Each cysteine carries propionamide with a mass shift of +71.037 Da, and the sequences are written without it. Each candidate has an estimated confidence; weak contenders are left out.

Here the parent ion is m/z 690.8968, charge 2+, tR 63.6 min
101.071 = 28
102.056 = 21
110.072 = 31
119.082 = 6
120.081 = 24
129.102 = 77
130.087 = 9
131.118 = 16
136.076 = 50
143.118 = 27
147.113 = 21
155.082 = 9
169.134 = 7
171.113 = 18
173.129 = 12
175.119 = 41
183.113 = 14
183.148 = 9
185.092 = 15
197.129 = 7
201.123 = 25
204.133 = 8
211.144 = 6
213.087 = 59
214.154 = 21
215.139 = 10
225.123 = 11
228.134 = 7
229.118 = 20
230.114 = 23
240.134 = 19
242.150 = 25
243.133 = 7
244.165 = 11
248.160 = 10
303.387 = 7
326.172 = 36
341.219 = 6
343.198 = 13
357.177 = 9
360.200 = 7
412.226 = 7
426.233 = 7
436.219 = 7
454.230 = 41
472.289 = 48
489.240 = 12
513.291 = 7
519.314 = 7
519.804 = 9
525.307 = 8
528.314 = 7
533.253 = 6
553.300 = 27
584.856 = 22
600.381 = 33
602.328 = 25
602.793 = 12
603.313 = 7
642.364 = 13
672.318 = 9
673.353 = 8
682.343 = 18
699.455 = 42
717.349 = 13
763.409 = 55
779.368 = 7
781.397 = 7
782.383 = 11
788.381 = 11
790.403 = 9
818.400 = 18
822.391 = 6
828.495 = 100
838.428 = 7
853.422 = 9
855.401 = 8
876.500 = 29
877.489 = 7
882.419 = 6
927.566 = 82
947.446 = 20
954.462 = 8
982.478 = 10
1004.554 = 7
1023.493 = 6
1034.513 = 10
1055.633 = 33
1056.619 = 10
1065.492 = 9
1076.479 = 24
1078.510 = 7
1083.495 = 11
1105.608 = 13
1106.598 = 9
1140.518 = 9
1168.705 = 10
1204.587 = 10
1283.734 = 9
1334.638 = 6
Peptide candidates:
  PDLQVEVKPSIR, very high
PTMs: none; Molecular formula: C61H105N17O19; Theoretical neutral mass: 1379.7773 Da; Bonds covered: 9 of 11; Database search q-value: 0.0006; From protein: Zinc finger RNA-binding protein (ZFR, Q96KR1); Residues: 616-627; Taxon: Homo sapiens; Observed mass: 1379.779 Da; Specificity: one end was not made by the enzyme
Explained peaks:
* 828.495 = y7
* 927.566 = y8
* 213.087 = b2
* 763.409 = b7-18
* 472.289 = y4
* 699.455 = y6
* 454.230 = b4
* 175.119 = y1
* 326.172 = b3
* 600.381 = y5
* 1055.633 = y9
* 101.071 = Imm-Q
* 553.300 = b5
* 201.123 = int. SI
* 242.150 = int. LQ
* 584.856 = y10^2
* 214.154 = int. LQ-28
* 102.056 = Imm-E
* 229.118 = int. DL
* 682.343 = b6
* 185.092 = a2
* 183.113 = int. SI-18
* 642.364 = y11^2
* 173.129 = int. SI-28
* 1168.705 = y10
* 357.177 = int. DLQ
* 519.804 = y9-17^2
* 1283.734 = y11
* 525.307 = a5
* 528.314 = y9^2
* 519.314 = y9-18^2
* 436.219 = b4-18
* 426.233 = a4
* 228.134 = int. QV
* 341.219 = y6-18^2

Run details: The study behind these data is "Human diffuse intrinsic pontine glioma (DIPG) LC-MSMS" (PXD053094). This one is from Homo sapiens. Protease: trypsin. Recorded with HCD fragmentation (instrument: Q Exactive HF).